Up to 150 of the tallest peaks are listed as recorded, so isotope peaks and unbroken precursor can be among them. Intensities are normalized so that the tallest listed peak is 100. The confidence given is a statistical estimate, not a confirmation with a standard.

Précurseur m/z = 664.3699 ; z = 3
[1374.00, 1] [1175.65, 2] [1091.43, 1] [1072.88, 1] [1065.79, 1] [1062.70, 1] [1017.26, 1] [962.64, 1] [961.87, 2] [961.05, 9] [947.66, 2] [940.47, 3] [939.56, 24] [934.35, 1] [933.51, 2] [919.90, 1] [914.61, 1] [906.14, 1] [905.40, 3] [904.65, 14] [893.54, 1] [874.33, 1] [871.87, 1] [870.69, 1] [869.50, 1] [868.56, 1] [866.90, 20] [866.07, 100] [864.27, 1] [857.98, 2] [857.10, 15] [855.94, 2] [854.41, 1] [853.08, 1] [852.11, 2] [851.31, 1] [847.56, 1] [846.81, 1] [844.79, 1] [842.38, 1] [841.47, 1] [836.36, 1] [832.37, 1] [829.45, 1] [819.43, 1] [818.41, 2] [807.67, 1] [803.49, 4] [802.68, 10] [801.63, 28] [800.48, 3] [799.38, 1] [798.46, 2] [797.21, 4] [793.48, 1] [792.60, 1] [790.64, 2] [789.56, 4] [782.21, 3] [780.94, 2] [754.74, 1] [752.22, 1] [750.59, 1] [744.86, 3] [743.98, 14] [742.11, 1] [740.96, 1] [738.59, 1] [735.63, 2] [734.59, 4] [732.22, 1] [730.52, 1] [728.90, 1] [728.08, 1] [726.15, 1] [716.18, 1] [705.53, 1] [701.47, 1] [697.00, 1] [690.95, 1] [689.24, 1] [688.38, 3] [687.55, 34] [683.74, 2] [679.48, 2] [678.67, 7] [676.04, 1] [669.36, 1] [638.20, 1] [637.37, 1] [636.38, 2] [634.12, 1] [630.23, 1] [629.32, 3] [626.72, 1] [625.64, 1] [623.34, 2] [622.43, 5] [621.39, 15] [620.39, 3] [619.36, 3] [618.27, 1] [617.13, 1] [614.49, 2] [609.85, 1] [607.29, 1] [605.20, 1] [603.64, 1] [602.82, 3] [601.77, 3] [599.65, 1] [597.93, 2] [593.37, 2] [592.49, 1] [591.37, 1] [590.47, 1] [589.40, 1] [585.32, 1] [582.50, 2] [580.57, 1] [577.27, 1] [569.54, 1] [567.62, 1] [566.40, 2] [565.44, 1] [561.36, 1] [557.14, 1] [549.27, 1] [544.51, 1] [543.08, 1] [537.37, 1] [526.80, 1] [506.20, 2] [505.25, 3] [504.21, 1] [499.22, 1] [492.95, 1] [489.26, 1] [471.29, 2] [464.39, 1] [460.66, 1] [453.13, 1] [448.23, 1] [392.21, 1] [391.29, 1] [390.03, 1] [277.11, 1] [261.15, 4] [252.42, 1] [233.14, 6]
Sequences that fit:
- IFEDIPTLEDLAETLK[+8.0142]K[+8.0142] (prob. 0.99)
PTMs: a heavy SILAC label on K16 and a heavy SILAC label on K17 | Chemical formula: C78[13C]12H147N15[15N]4O30 | Theoretical neutral mass: 1990.0845 Da | Precursor error: +1.7 ppm | Share of listed intensity explained: 46% | Bond coverage: 5 of 16 | Source protein: Gamma-interferon-inducible protein 16 (IFI16, Q16666) | Position in protein: 68-84
Matched peaks: 1175.65 y10; 687.55 y12++; 801.63 y14++; 866.07 y15++; 939.56 y16++; 261.15 b2; 800.48 y7-H2O; 857.10 y15-H2O++; 233.14 a2; 743.98 y13++ or b13++

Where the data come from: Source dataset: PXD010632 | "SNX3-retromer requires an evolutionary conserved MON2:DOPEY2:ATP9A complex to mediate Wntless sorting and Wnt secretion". Sampled organism(s): Homo sapiens. The study identifies interaction partners of the retromer-associated sorting nexin SNX3 in human cells to understand how SNX3-retromer sorts the Wnt chaperone Wntless. GFP, GFP-SNX3 and GFP-SNX12 expressing RPE-1 cells were SILAC-labelled, immunoisolated with GFP traps, pooled and analysed together in one multiplexed LC-MS/MS dataset. Proteolysis: trypsin. Instrument: LTQ Orbitrap Velos, CID. Fragment tolerance: 0.5 m/z.